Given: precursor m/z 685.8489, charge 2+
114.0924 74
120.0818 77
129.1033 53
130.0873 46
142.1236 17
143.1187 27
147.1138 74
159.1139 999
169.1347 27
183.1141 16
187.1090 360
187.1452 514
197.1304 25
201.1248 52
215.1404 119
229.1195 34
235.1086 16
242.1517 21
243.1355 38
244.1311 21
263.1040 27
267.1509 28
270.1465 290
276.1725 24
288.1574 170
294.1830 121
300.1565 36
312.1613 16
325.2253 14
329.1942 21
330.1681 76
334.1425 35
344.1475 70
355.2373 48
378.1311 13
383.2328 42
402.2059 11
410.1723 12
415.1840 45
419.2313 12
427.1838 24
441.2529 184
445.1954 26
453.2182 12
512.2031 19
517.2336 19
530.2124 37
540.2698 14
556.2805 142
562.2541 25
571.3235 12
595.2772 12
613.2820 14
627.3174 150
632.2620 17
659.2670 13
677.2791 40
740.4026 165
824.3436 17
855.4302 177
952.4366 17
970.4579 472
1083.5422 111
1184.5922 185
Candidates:
1) SVTLDDLADFFK	99%
Theoretical neutral mass: 1369.6765 Da
Error: +4.9 ppm
Share of listed intensity explained: 88%
Bonds covered: 10 of 11
Source protein: RNA-binding protein EWS (EWSR1, Q01844)
Location: 371-382
Species: Homo sapiens
Observed mass: 1369.683 Da
Peak identities:
- 120.08: imm(F)
- 129.10: y(1)-H2O
- 130.09: y(1)-NH3
- 147.11: y(1)
- 159.11: a(2)
- 183.11: internal VT-H2O
- 187.11: b(2)
- 187.15: internal TL-CO
- 197.13: internal TL-H2O
- 201.12: internal VT
- 215.14: internal TL
- 229.12: internal LD
- 235.11: internal DF-CO
- 263.10: internal DF
- 270.15: b(3)-H2O
- 276.17: y(2)-H2O
- 288.16: b(3)
- 294.18: y(2)
- 300.16: internal DLA
- 330.17: internal TLD
- 334.14: internal ADF
- 344.15: internal LDD
- 383.23: b(4)-H2O
- 410.17: internal DFF
- 415.18: internal DDLA
- 441.25: y(3)
- 445.20: internal TLDD
- 556.28: y(4)
- 613.28: b(6)-H2O
- 627.32: y(5)
- 740.40: y(6)
- 855.43: y(7)
- 970.46: y(8)
- 1083.54: y(9)
- 1184.59: y(10)

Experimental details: Organism: Homo sapiens. Frag. method: HCD.